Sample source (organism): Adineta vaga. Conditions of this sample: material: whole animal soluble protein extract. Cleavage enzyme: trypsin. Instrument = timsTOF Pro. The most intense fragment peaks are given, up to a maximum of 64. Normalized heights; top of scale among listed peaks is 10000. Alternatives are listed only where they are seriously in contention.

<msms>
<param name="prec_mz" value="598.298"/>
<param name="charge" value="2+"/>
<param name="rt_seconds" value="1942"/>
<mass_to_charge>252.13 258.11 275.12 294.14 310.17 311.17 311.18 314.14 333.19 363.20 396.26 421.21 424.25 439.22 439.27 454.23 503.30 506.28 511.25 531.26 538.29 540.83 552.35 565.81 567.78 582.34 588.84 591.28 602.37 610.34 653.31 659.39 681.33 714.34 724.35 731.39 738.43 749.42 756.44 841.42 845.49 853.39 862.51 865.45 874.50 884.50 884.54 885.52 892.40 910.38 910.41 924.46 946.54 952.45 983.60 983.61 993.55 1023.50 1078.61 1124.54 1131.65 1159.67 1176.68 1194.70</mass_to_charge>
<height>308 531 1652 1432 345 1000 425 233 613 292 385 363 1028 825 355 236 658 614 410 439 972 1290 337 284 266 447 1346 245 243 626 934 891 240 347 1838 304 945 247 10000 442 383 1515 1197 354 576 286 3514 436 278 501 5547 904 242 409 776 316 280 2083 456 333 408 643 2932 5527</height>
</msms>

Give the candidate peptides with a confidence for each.
- ATLGEADVEYK (very high)

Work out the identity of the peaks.
y8 910.41, y9 1023.50, y6 724.35, y7 853.39, y4 538.29, y5 653.31, y3 439.22, y3-H2O 421.21, y2 310.17, y10 1124.54, y8-H2O 892.40, b5-H2O 454.23